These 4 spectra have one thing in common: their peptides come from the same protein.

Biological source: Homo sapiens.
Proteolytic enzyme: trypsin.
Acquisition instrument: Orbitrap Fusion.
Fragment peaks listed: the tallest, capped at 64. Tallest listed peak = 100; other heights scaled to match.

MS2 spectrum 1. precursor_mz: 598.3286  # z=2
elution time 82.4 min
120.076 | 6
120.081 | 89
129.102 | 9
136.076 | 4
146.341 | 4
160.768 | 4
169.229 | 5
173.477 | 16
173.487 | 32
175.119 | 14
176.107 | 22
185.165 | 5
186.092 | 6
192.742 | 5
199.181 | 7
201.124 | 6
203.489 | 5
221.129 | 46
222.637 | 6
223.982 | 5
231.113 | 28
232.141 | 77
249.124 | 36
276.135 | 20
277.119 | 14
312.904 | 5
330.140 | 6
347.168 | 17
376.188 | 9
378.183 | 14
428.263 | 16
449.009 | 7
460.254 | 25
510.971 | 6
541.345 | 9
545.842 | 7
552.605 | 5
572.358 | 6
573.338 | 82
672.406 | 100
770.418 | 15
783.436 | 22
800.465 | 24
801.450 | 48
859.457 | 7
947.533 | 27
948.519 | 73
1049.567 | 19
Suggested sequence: FTFQVIIDGR (confidence 99%)
Peak identities:
120.076 | 6 "unknown"
120.081 | 89 "imm. F"
129.102 | 9 "unknown"
136.076 | 4 "unknown"
146.341 | 4 "unknown"
160.768 | 4 "unknown"
169.229 | 5 "unknown"
173.477 | 16 "unknown"
173.487 | 32 "unknown"
175.119 | 14 "y1"
176.107 | 22 "unknown"
185.165 | 5 "unknown"
186.092 | 6 "unknown"
192.742 | 5 "unknown"
199.181 | 7 "unknown"
201.124 | 6 "unknown"
203.489 | 5 "unknown"
221.129 | 46 "a2"
222.637 | 6 "unknown"
223.982 | 5 "unknown"
231.113 | 28 "b2-H2O"
232.141 | 77 "y2"
249.124 | 36 "b2"
276.135 | 20 "internal-FQ"
277.119 | 14 "unknown"
312.904 | 5 "unknown"
330.140 | 6 "y3-NH3"
347.168 | 17 "y3"
376.188 | 9 "unknown"
378.183 | 14 "b3-H2O"
428.263 | 16 "unknown"
449.009 | 7 "unknown"
460.254 | 25 "y4"
510.971 | 6 "unknown"
541.345 | 9 "unknown"
545.842 | 7 "unknown"
552.605 | 5 "unknown"
572.358 | 6 "unknown"
573.338 | 82 "y5"
672.406 | 100 "y6"
770.418 | 15 "unknown"
783.436 | 22 "y7-NH3"
800.465 | 24 "y7"
801.450 | 48 "unknown"
859.457 | 7 "unknown"
947.533 | 27 "y8"
948.519 | 73 "unknown"
1049.567 | 19 "unknown"

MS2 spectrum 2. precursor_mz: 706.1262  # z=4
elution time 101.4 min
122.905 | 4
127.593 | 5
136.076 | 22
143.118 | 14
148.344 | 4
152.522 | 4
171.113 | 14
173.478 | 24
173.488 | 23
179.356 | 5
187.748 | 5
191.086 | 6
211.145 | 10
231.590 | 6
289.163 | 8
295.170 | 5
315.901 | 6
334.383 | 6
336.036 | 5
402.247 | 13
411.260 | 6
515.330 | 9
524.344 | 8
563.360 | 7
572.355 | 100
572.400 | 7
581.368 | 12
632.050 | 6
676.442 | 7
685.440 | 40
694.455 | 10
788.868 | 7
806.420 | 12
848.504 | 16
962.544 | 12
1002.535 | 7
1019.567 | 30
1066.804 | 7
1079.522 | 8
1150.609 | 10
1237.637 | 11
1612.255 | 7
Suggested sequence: AVSPLLLTTTNSSEGLSMGNYIGLINR (confidence 99%)
Peak identities:
122.905 | 4 "unknown"
127.593 | 5 "unknown"
136.076 | 22 "imm. Y"
143.118 | 14 "a2"
148.344 | 4 "unknown"
152.522 | 4 "unknown"
171.113 | 14 "b2"
173.478 | 24 "unknown"
173.488 | 23 "unknown"
179.356 | 5 "unknown"
187.748 | 5 "unknown"
191.086 | 6 "unknown"
211.145 | 10 "internal-PL"
231.590 | 6 "unknown"
289.163 | 8 "y2"
295.170 | 5 "unknown"
315.901 | 6 "unknown"
334.383 | 6 "unknown"
336.036 | 5 "unknown"
402.247 | 13 "y3"
411.260 | 6 "internal-SPLL"
515.330 | 9 "y4"
524.344 | 8 "unknown"
563.360 | 7 "b6-H2O"
572.355 | 100 "y5"
572.400 | 7 "unknown"
581.368 | 12 "b6"
632.050 | 6 "unknown"
676.442 | 7 "b7-H2O"
685.440 | 40 "y6"
694.455 | 10 "b7"
788.868 | 7 "unknown"
806.420 | 12 "unknown"
848.504 | 16 "y7"
962.544 | 12 "y8"
1002.535 | 7 "y9-NH3"
1019.567 | 30 "y9"
1066.804 | 7 "unknown"
1079.522 | 8 "unknown"
1150.609 | 10 "y10"
1237.637 | 11 "y11"
1612.255 | 7 "unknown"

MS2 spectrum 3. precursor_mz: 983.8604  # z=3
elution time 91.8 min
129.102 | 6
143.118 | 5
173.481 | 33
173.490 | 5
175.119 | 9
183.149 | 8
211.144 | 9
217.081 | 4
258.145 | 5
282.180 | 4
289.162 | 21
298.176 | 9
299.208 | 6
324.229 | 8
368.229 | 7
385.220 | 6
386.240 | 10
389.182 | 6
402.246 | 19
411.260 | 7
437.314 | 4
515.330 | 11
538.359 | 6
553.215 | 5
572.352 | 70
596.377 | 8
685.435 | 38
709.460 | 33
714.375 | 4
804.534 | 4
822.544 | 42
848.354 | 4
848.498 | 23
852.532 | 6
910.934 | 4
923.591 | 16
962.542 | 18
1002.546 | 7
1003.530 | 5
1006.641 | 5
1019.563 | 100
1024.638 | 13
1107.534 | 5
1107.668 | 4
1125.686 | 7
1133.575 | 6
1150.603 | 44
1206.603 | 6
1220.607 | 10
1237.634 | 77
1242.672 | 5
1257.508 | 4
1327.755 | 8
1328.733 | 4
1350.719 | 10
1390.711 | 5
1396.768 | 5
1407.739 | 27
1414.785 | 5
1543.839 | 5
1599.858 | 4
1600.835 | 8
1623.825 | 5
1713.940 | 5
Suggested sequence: KAVSPLLLTTTNSSEGLSMGNYIGLINR (confidence 99%)
Peak identities:
129.102 | 6 "unknown"
143.118 | 5 "unknown"
173.481 | 33 "unknown"
173.490 | 5 "unknown"
175.119 | 9 "y1"
183.149 | 8 "internal-PL-CO"
211.144 | 9 "internal-PL"
217.081 | 4 "internal-SE"
258.145 | 5 "internal-AVS"
282.180 | 4 "b3-NH3"
289.162 | 21 "y2"
298.176 | 9 "internal-SPL"
299.208 | 6 "b3"
324.229 | 8 "internal-PLL"
368.229 | 7 "b4-H2O"
385.220 | 6 "y3-NH3"
386.240 | 10 "b4"
389.182 | 6 "internal-GLSM"
402.246 | 19 "y3"
411.260 | 7 "internal-SPLL"
437.314 | 4 "internal-PLLL"
515.330 | 11 "y4"
538.359 | 6 "internal-PLLLT"
553.215 | 5 "unknown"
572.352 | 70 "y5"
596.377 | 8 "b6"
685.435 | 38 "y6"
709.460 | 33 "b7"
714.375 | 4 "unknown"
804.534 | 4 "b8-H2O"
822.544 | 42 "b8"
848.354 | 4 "unknown"
848.498 | 23 "y7"
852.532 | 6 "unknown"
910.934 | 4 "unknown"
923.591 | 16 "b9"
962.542 | 18 "y8"
1002.546 | 7 "unknown"
1003.530 | 5 "unknown"
1006.641 | 5 "unknown"
1019.563 | 100 "y9"
1024.638 | 13 "b10"
1107.534 | 5 "unknown"
1107.668 | 4 "b11-H2O"
1125.686 | 7 "b11"
1133.575 | 6 "y10-NH3"
1150.603 | 44 "y10"
1206.603 | 6 "unknown"
1220.607 | 10 "y11-NH3"
1237.634 | 77 "y11"
1242.672 | 5 "unknown"
1257.508 | 4 "unknown"
1327.755 | 8 "unknown"
1328.733 | 4 "unknown"
1350.719 | 10 "y12"
1390.711 | 5 "y13-NH3"
1396.768 | 5 "b14-NH3"
1407.739 | 27 "y13"
1414.785 | 5 "unknown"
1543.839 | 5 "unknown"
1599.858 | 4 "b16"
1600.835 | 8 "unknown"
1623.825 | 5 "y15"
1713.940 | 5 "unknown"

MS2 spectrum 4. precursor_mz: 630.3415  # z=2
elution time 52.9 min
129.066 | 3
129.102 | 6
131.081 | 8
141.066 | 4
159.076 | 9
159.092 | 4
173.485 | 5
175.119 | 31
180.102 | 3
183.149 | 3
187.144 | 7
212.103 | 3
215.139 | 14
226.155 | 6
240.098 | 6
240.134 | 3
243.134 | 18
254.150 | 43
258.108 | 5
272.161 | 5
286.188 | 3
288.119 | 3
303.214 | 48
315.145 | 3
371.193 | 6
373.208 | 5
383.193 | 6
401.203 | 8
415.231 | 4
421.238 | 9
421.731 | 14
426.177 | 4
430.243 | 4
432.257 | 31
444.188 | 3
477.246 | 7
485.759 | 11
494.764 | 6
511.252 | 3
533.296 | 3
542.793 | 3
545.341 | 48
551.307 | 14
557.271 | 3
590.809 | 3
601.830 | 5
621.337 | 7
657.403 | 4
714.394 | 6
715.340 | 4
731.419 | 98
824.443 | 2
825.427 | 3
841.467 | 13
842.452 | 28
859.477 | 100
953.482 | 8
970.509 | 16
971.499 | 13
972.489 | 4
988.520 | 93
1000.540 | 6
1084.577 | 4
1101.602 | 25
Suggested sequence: GTLEQWIEKR (confidence 99%)
Peak identities:
129.066 | 3 "unknown"
129.102 | 6 "unknown"
131.081 | 8 "a2"
141.066 | 4 "b2-H2O"
159.076 | 9 "b2"
159.092 | 4 "imm. W"
173.485 | 5 "unknown"
175.119 | 31 "y1"
180.102 | 3 "unknown"
183.149 | 3 "unknown"
187.144 | 7 "internal-TL-CO"
212.103 | 3 "unknown"
215.139 | 14 "internal-TL"
226.155 | 6 "unknown"
240.098 | 6 "internal-EQ-H2O"
240.134 | 3 "unknown"
243.134 | 18 "internal-LE"
254.150 | 43 "b3-H2O"
258.108 | 5 "internal-EQ"
272.161 | 5 "b3"
286.188 | 3 "y2-NH3"
288.119 | 3 "unknown"
303.214 | 48 "y2"
315.145 | 3 "internal-QW"
371.193 | 6 "internal-LEQ"
373.208 | 5 "a4"
383.193 | 6 "b4-H2O"
401.203 | 8 "b4"
415.231 | 4 "y3-NH3"
421.238 | 9 "y6-H2O++"
421.731 | 14 "y6-NH3++"
426.177 | 4 "internal-EQW-H2O"
430.243 | 4 "y6++"
432.257 | 31 "y3"
444.188 | 3 "internal-EQW"
477.246 | 7 "unknown"
485.759 | 11 "y7-H2O++"
494.764 | 6 "y7++"
511.252 | 3 "b5-H2O"
533.296 | 3 "unknown"
542.793 | 3 "y8-NH3++"
545.341 | 48 "y4"
551.307 | 14 "y8++"
557.271 | 3 "internal-LEQW"
590.809 | 3 "unknown"
601.830 | 5 "y9++"
621.337 | 7 "prec-H2O++"
657.403 | 4 "unknown"
714.394 | 6 "y5-NH3"
715.340 | 4 "b6"
731.419 | 98 "y5"
824.443 | 2 "unknown"
825.427 | 3 "unknown"
841.467 | 13 "y6-H2O"
842.452 | 28 "y6-NH3"
859.477 | 100 "y6"
953.482 | 8 "unknown"
970.509 | 16 "y7-H2O"
971.499 | 13 "y7-NH3"
972.489 | 4 "unknown"
988.520 | 93 "y7"
1000.540 | 6 "unknown"
1084.577 | 4 "y8-NH3"
1101.602 | 25 "y8"

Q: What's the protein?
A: Interferon-induced, double-stranded RNA-activated protein kinase (EIF2AK2, P19525).

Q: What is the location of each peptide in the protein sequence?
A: FTFQVIIDGR (41-50), KAVSPLLLTTTNSSEGLSMGNYIGLINR (80-107), AVSPLLLTTTNSSEGLSMGNYIGLINR (81-107), GTLEQWIEKR (372-381).

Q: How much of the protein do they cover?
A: Coverage 9% (48/551 residues).